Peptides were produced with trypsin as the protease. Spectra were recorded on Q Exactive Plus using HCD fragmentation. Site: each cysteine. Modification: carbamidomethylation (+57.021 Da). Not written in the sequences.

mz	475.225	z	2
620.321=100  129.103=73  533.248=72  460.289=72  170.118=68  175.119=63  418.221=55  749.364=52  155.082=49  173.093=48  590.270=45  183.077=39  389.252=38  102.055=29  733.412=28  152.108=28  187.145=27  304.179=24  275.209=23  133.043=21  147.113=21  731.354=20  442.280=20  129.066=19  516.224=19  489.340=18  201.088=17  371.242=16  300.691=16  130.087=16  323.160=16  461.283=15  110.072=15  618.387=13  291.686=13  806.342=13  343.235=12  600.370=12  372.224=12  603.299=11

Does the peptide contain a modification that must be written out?
Yes, namely hydroxyisobutyrylation on K6.

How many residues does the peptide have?
Residues: 7.

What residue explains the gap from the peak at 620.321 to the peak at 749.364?
The gap amounts to 129.043; the matching residue is glutamate (E) at residue mass 129.043.

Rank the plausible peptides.
* EAECAK(hib)R (probable, 90%)

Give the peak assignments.
y1 175.119; y2 389.252; y3 460.289; y4 620.321; y5 749.364; b2 201.088; y2-H2O 371.242; y2-NH3 372.224; y3-H2O 442.280; y4-NH3 603.299; y5-H2O 731.354; b2-H2O 183.077; a1 102.055; a2 173.093; Imm-C(cam) 133.043

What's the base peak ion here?
For m/z 620.321, the assignment is y4: the last 4 residues (CAKR), charge 1+.

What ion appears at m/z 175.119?
Identity of m/z 175.119: y1 - the last residue (R), charge 1+.